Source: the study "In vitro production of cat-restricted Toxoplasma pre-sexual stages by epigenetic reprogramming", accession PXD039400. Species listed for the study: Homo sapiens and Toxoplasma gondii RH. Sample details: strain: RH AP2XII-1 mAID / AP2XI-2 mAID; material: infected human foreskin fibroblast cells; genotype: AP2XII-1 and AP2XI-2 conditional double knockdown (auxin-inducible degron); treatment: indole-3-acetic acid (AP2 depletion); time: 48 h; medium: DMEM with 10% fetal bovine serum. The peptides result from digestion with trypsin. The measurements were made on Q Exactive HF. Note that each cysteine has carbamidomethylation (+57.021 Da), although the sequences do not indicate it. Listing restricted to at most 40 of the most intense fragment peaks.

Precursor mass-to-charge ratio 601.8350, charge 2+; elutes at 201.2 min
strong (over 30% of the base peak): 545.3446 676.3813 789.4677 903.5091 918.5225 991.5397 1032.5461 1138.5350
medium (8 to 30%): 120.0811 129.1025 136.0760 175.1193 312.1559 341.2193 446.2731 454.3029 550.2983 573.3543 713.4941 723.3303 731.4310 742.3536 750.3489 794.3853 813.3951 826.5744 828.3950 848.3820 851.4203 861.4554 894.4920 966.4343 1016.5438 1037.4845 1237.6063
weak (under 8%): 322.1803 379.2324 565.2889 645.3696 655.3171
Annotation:
676.3813 y6
903.5091 y8
545.3446 y5
789.4677 y7
1032.5461 y9
446.2731 y4
175.1193 y1
Ranking: {"GLENLMVSLAR": "very strong, 99%"}
Modifications: none
Chemical formula: C51H91N15O16S
Calculated monoisotopic mass: 1201.6489 Da
Species: Toxoplasma gondii
Order not fixed by the main ion series: G1-L2, S8-A10